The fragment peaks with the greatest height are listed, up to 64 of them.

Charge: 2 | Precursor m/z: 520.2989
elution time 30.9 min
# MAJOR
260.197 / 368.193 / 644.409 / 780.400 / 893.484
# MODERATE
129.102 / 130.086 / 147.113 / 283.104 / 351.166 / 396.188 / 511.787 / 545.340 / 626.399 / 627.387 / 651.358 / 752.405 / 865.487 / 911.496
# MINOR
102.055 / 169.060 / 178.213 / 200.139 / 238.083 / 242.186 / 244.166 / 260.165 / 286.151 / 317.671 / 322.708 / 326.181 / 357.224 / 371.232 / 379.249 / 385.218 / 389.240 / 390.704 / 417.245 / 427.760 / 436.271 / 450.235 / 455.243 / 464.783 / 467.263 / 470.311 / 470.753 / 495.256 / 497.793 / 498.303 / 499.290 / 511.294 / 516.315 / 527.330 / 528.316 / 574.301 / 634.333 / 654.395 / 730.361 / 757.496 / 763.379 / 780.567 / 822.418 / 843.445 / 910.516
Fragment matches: 147.113 y1 +K; 260.197 y2 +L; 389.240 y3 +E; 545.340 y4 +R; 644.409 y5 +V; 322.708 y5 2+; 757.496 y6 +I; 379.249 y6 2+; 436.271 y7 2+ +N; 464.783 y8 2+ +G; 169.060 b2 +(-17.03)-QG; 283.104 b3 +N; 396.188 b4 +I; 495.256 b5 +V; 651.358 b6 +R; 326.181 b6 2+; 780.400 b7 +E; 390.704 b7 2+; 893.484 b8 +L; 129.102 y1-H2O; 130.086 y1-NH3; 242.186 y2-H2O; 371.232 y3-H2O; 527.330 y4-H2O; 528.316 y4-NH3; 626.399 y5-H2O; 627.387 y5-NH3; 427.760 y7-NH3 2+; 634.333 b6-NH3; 317.671 b6-NH3 2+; 763.379 b7-NH3; 368.193 a4; 467.263 a5; 752.405 a7; 865.487 a8; 511.294 prec-H2O 2+; 511.787 prec-NH3 2+; 286.151 int. RE; 385.218 int. VRE; 498.303 int. IVRE; 102.055 imm E
Sequence: (-17.03)-QGNIVRELK, probability 99%
Mods: cyclisation to pyroglutamate on the N-terminus; Chemical formula: C45H78N14O14; Calculated mass: 1038.5822 Da; Error: +1.0 ppm; Matched intensity: 89%; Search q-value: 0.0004; Measured neutral mass: 1038.583 Da; Order not shown by the fragments: none

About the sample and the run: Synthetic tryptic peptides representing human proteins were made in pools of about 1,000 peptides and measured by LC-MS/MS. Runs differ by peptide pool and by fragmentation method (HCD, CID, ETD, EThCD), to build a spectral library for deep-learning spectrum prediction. Sample conditions: run type: standard; material: synthetic tryptic peptide pool. Mass spectrometer Orbitrap Fusion ETD, fragmentation HCD. The peptides are synthetic standards.